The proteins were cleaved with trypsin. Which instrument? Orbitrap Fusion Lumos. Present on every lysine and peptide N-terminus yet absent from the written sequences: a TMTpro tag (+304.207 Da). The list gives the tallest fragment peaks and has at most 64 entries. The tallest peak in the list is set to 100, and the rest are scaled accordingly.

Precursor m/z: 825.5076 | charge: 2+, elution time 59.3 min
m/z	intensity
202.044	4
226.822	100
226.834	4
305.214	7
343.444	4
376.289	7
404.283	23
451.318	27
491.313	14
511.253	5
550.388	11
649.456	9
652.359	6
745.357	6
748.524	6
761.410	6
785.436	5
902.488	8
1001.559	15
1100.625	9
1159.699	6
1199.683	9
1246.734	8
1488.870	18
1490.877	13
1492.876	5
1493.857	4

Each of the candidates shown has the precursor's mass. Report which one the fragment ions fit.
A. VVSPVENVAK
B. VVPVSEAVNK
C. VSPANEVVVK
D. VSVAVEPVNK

Answer: C

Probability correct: 0.99
Peaks accounted for: 305.214 is intact tag | 376.289 is a1 | 404.283 is b1 | 451.318 is y1 | 491.313 is b2 | 511.253 is PANEV internal | 550.388 is y2 | 649.456 is y3 | 748.524 is y4 | 902.488 is b6 | 1001.559 is b7 | 1100.625 is b8 | 1159.699 is y8 | 1199.683 is b9 | 1246.734 is y9